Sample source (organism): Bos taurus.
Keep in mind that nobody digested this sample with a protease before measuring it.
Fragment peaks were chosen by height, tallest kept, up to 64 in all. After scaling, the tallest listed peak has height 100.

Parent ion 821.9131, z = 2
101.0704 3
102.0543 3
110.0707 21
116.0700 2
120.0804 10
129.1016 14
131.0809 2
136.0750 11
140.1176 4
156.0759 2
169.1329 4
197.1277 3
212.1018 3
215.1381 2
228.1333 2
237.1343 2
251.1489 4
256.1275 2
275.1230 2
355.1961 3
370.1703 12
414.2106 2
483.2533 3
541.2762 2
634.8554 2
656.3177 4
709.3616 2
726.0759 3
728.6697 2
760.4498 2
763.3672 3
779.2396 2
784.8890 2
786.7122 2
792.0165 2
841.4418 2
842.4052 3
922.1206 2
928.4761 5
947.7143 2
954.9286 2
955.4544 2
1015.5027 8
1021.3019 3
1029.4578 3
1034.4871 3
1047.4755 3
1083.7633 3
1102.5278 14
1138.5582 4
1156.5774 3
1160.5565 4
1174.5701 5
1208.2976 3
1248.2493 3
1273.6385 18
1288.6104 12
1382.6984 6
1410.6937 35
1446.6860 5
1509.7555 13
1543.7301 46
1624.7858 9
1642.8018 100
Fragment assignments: imm H (110.07), a2 (169.13), b2 (197.13), int(HV) (237.13), int(LH) (251.15), int(PGT) (256.13), b4 (355.20), y3 (370.17), y4 (483.25), b5 (541.28), y15-H2O^2 (763.37), y8 (841.44), y9 (928.48), y10 (1015.50), b11-H2O (1029.46), b11 (1047.48), y11 (1102.53), b12 (1160.56), b13 (1273.64), y12 (1288.61), a14 (1382.70), b14 (1410.69), y14 (1446.69), b15 (1509.76), y15 (1543.73), p (1642.80)
ID: VPGTWSSSASSILHVD
How sure: high, 90%
PTMs: none
Theoretical neutral mass: 1641.7999 Da
Intensity explained: 72%
Backbone bonds with an ion: 12 of 15
Precursor neutral mass: 1641.812 Da